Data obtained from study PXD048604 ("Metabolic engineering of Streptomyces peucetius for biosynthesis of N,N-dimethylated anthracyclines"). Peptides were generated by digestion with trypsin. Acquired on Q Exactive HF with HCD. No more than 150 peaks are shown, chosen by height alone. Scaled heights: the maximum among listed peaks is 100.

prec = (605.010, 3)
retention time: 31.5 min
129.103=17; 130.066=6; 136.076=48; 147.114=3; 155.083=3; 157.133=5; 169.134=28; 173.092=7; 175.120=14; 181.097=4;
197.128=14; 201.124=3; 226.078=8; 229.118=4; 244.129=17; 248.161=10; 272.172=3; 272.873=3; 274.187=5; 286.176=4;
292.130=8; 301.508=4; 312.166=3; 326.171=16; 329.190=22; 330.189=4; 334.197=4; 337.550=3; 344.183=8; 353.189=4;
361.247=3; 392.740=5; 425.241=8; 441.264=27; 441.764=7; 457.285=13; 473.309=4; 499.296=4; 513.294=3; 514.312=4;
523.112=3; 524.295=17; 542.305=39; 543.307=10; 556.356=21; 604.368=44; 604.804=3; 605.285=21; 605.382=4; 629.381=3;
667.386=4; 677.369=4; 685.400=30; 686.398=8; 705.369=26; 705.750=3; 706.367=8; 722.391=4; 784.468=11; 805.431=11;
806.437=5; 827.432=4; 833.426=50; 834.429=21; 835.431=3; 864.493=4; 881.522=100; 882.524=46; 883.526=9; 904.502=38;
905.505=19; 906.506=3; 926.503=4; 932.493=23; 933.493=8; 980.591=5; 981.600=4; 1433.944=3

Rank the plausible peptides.
RVGGATYQVPVEVKPGR (99%)

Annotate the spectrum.
136.076	imm Y
155.083	int(PG)
169.134	int(VP-CO)
173.092	int(AT)
175.120	y1
197.128	int(VP)
201.124	int(VE-CO)
229.118	int(VE)
292.130	int(YQ)
312.166	y3-NH3
326.171	int(PVE)
329.190	y3
334.197	y6-H2O 2+
344.183	b7-H2O 2+
353.189	b7 2+
392.740	y7 2+
425.241	int(VPVE)
441.264	b5
457.285	y4
514.312	a6
524.295	b6-H2O
542.305	b6
543.307	b6 13C
556.356	y5
667.386	y6-H2O
677.369	a7
685.400	y6
686.398	y6 13C
705.369	b7
706.367	b7 13C
722.391	y13 2+
784.468	y7
805.431	a8
806.437	a8 13C
833.426	b8
834.429	b8 13C
835.431	b8 13C2
864.493	y8-NH3
881.522	y8
882.524	y8 13C
883.526	y8 13C2
904.502	a9
905.505	a9 13C
906.506	a9 13C2
932.493	b9
933.493	b9 13C
980.591	y9
981.600	y9 13C

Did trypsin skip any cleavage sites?
1: after R1.

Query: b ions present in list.
b5, b6, b7, b8 and b9.